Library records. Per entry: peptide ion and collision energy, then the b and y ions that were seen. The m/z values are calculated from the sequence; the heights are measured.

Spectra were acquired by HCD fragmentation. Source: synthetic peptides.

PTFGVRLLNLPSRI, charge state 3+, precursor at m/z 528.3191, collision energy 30
199.108 [17] "b2"
236.648 [3] "y4 2+"
329.687 [1] "b6 2+"
386.229 [2] "b7 2+"
442.771 [1] "b8 2+"
472.288 [16] "y4"
499.793 [5] "b9 2+"
541.346 [2] "y9 2+"
556.335 [2] "b10 2+"
585.372 [2] "y5"
590.880 [3] "y10 2+"
619.391 [28] "y11 2+"
692.925 [100] "y12 2+"
699.415 [4] "y6"
743.449 [86] "y13 2+"
998.578 [2] "b9"

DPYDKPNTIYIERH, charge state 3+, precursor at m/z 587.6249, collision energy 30
156.077 [10] "y1"
213.087 [12] "b2"
277.656 [5] "y4 2+"
312.178 [5] "y2"
359.188 [18] "y5 2+"
376.150 [6] "b3"
415.730 [3] "y6 2+"
441.220 [17] "y3"
466.211 [9] "b8 2+"
491.177 [4] "b4"
522.753 [2] "b9 2+"
554.305 [33] "y4"
571.801 [11] "y9 2+"
604.285 [2] "b10 2+"
619.272 [3] "b5"
635.849 [11] "y10 2+"
693.362 [15] "y11 2+"
717.368 [100] "y5"
774.894 [27] "y12 2+"
803.399 [3] "b13 2+"
823.420 [3] "y13 2+"
931.416 [18] "b8"
1044.500 [5] "b9"
1142.595 [8] "y9"
1207.563 [2] "b10"

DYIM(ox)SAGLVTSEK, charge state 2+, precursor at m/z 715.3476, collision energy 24
147.113 [5] "y1"
276.155 [3] "y2"
279.098 [75] "b2"
363.187 [14] "y3"
392.182 [43] "b3"
464.235 [31] "y4"
519.760 [18] "y10 2+"
539.217 [28] "b4"
563.304 [16] "y5"
576.302 [98] "y11 2+"
626.249 [6] "b5"
657.834 [5] "y12 2+"
676.388 [7] "y6"
697.286 [6] "b6"
733.409 [65] "y7"
754.308 [4] "b7"
804.446 [32] "y8"
867.392 [8] "b8"
891.478 [99] "y9"
966.460 [5] "b9"
1038.514 [100] "y10"
1067.508 [3] "b10"
1151.598 [17] "y11"

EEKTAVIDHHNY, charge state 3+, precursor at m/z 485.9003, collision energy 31
182.081 [73] "y1"
259.092 [11] "b2"
280.140 [1] "b5 2+"
285.625 [34] "y4 2+"
296.124 [38] "y2"
329.674 [1] "b6 2+"
343.138 [23] "y5 2+"
387.187 [9] "b3"
399.680 [49] "y6 2+"
433.183 [100] "y3"
449.214 [15] "y7 2+"
484.733 [11] "y8 2+"
488.235 [7] "b4"
512.259 [2] "b9 2+"
535.257 [21] "y9 2+"
559.272 [26] "b5"
570.242 [62] "y4"
580.788 [11] "b10 2+"
599.304 [20] "y10 2+"
637.810 [33] "b11 2+"
658.341 [27] "b6"
663.826 [1] "y11 2+"
685.269 [85] "y5"
798.353 [45] "y6"
886.452 [2] "b8"
897.421 [6] "y7"
968.458 [4] "y8"
1023.511 [5] "b9"
1069.506 [4] "y9"

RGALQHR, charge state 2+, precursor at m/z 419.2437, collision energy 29
175.119 [100] "y1"
285.167 [2] "b3"
312.178 [9] "y2"
332.188 [12] "b6 2+"
341.193 [7] "y6 2+"
398.251 [7] "b4"
440.236 [3] "y3"
526.310 [45] "b5"
553.320 [7] "y4"
624.358 [8] "y5"
663.369 [63] "b6"
681.379 [46] "y6"

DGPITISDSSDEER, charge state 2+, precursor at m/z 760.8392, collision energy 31
175.119 [8] "y1"
270.108 [32] "b3"
304.162 [8] "y2"
383.193 [7] "b4"
433.204 [10] "y3"
484.240 [11] "b5"
548.231 [1] "y4"
597.324 [3] "b6"
635.263 [4] "y5"
674.815 [6] "y12 2+"
722.295 [27] "y6"
837.322 [22] "y7"
924.354 [100] "y8"
1037.438 [63] "y9"
1138.486 [91] "y10"
1251.570 [7] "y11"

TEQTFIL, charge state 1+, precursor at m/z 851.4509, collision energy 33
231.098 [53] "b2"
245.186 [20] "y2"
359.156 [100] "b3"
460.204 [55] "b4"
607.272 [34] "b5"
720.356 [12] "b6"

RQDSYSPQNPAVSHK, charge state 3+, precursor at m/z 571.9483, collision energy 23
147.113 [2] "y1"
284.172 [3] "y2"
319.685 [23] "y6 2+"
369.164 [10] "b6 2+"
371.204 [9] "y3"
376.706 [11] "y7 2+"
400.194 [3] "b3"
417.691 [3] "b7 2+"
470.272 [5] "y4"
481.720 [12] "b8 2+"
487.226 [5] "b4"
489.262 [62] "y9 2+"
532.778 [8] "y10 2+"
538.741 [19] "b9 2+"
541.309 [5] "y5"
587.268 [2] "b10 2+"
622.786 [4] "b11 2+"
638.362 [64] "y6"
650.289 [26] "b5"
672.321 [2] "b12 2+"
737.321 [100] "b6"
752.405 [38] "y7"
784.366 [3] "b14 2+"
880.464 [6] "y8"
962.433 [18] "b8"
977.516 [11] "y9"
1076.476 [12] "b9"

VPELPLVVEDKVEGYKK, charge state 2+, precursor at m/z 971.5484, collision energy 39
147.113 [8] "y1"
197.128 [60] "b2"
275.208 [12] "y2"
326.171 [100] "b3"
438.271 [3] "y3"
439.255 [26] "b4"
495.293 [18] "y4"
536.308 [3] "b5"
597.822 [2] "y10 2+"
624.335 [18] "y5"
647.356 [4] "y11 2+"
649.392 [6] "b6"
723.404 [17] "y6"
724.406 [2] "b13 2+"
752.424 [7] "y13 2+"
851.499 [20] "y7"
966.525 [16] "y8"
1095.568 [15] "y9"
1194.636 [22] "y10"
1293.705 [14] "y11"
1406.789 [7] "y12"
1503.842 [33] "y13"
1504.826 [12] "b14"

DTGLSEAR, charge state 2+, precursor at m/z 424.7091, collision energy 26
175.119 [4] "y1"
217.082 [21] "b2"
246.156 [17] "y2"
274.103 [12] "b3"
288.161 [1] "y5 2+"
367.196 [2] "y7 2+"
375.199 [9] "y3"
387.187 [3] "b4"
462.231 [71] "y4"
575.315 [16] "y5"
632.336 [100] "y6"

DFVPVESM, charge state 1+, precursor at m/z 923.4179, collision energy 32
150.058 [28] "y1"
237.090 [11] "y2"
263.103 [44] "b2"
362.171 [13] "b3"
366.133 [19] "y3"
459.224 [13] "b4"
562.254 [100] "y5"

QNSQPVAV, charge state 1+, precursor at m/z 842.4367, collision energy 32
189.123 [9] "y2"
243.109 [39] "b2"
288.192 [6] "y3"
330.141 [48] "b3"
385.245 [100] "y4"
458.199 [31] "b4"
513.303 [5] "y5"
555.252 [8] "b5"
654.321 [7] "b6"
725.358 [8] "b7"